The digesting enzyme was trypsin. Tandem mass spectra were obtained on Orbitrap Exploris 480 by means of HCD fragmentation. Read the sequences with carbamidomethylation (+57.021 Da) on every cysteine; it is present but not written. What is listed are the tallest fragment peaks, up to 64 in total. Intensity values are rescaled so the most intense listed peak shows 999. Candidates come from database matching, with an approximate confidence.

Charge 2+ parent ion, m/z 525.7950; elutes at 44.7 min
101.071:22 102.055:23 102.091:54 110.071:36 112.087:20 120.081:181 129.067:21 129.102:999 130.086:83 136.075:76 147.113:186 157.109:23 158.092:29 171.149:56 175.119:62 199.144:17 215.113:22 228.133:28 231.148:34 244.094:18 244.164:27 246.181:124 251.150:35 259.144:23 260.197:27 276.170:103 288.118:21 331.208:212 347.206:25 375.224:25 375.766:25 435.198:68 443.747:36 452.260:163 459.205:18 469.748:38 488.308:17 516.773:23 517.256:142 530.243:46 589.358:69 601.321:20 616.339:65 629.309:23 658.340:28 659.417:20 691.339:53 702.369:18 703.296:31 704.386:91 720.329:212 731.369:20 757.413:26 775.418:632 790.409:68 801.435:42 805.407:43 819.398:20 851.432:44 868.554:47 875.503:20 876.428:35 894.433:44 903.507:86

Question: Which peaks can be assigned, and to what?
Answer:
mz,ion
102.055,Imm-E
120.081,Imm-F
129.102,y1-H2O
130.086,y1-NH3
147.113,y1
246.181,y2
259.144,b2-NH3
276.170,b2
288.118,int. ADT
347.206,b3
375.224,y3
443.747,y8-NH3 2+
452.260,y8 2+
459.205,int. DTLE
488.308,y4
589.358,y5
704.386,y6
757.413,y7-H2O
775.418,y7
805.407,b7
903.507,y8

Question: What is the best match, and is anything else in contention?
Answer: FKADTLEVK
Posterior probability: 99%
Probable co-eluting peptide: RYDLGDVGR (2+, m/z 525.77): y1 175.119, y3 331.208, b3 435.198, y6 616.339, b6 720.329, y7 731.369, b7 819.398, y8 894.433